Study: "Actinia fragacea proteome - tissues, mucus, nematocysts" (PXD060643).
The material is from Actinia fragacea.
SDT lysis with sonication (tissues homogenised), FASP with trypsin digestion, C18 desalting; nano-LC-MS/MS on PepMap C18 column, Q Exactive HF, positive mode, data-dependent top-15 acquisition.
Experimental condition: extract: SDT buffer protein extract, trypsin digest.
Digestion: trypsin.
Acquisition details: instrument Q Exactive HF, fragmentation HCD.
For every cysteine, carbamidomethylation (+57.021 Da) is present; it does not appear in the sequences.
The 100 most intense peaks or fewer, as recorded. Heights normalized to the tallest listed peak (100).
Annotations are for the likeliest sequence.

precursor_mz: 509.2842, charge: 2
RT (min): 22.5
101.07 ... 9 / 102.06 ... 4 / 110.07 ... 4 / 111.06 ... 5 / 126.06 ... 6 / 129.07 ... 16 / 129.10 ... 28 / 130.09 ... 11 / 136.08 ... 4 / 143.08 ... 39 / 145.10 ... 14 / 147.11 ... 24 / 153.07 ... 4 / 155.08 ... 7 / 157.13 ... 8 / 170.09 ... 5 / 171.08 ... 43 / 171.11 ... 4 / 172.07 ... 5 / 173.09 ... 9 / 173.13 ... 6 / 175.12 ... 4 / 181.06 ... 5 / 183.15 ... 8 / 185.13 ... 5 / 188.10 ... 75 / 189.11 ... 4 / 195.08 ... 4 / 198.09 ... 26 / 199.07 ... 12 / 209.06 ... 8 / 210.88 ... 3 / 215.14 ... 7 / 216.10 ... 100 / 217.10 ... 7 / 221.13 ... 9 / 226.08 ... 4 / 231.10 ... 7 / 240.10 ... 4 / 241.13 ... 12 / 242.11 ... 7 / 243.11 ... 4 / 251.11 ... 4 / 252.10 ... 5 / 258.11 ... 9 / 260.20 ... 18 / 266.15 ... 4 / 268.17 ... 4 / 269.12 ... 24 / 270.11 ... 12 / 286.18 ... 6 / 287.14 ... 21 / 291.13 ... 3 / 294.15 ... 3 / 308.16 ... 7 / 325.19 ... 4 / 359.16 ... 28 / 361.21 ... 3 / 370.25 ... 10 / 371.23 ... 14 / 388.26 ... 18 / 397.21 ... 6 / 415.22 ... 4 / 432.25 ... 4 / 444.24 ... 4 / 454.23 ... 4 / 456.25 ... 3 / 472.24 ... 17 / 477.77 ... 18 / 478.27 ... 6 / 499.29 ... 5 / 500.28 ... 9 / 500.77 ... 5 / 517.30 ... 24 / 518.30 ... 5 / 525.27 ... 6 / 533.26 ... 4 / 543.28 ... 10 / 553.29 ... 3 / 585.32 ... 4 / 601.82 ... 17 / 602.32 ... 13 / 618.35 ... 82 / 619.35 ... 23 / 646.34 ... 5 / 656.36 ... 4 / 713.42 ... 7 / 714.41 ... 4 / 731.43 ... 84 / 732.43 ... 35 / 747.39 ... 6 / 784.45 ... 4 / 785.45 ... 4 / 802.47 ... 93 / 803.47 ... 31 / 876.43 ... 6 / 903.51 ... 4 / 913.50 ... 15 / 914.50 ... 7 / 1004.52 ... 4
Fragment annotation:
216.10	b2+
802.47	y7+
731.43	y6+
618.35	y5+
188.10	a2+
732.43	y6+ M+1
803.47	y7+ M+1
129.10	y1-H2O+
359.16	internal-TEQ
198.09	b2-H2O+
269.12	b3-H2O+
517.30	y4+
147.11	y1+
619.35	y5+ M+1
287.14	b3+
388.26	y3+
260.20	y2+
472.24	internal-LTEQ
145.10	internal-TA-CO
371.23	y3-NH3+
270.11	b3-NH3+
199.07	b2-NH3+
130.09	y1-NH3+
370.25	y3-H2O+
101.07	imm. Q
500.28	parent-H2O++
173.09	internal-TA
258.11	internal-EQ
157.13	internal-AL-CO
217.10	b2+ M+1
155.08	internal-TA-H2O
215.14	internal-LT
713.42	y6-H2O+
231.10	internal-TE
286.18	internal-TAL
518.30	y4+ M+1
185.13	internal-AL
499.29	y4-H2O+
903.51	y8+
102.06	imm. E
189.11	a2+ M+1
784.45	y7-H2O+
415.22	internal-ALTE
240.10	internal-EQ-H2O
268.17	internal-TAL-H2O
Proposed peptides:
1. NTALTEQLK, probability 99%
Calculated monoisotopic mass: 1016.5502 Da
Precursor mass error: +3.6 ppm
Explained intensity: 70%
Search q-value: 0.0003
From protein: Flagellar radial spoke protein 2-like (LOC116303235, A0A6P8INH3)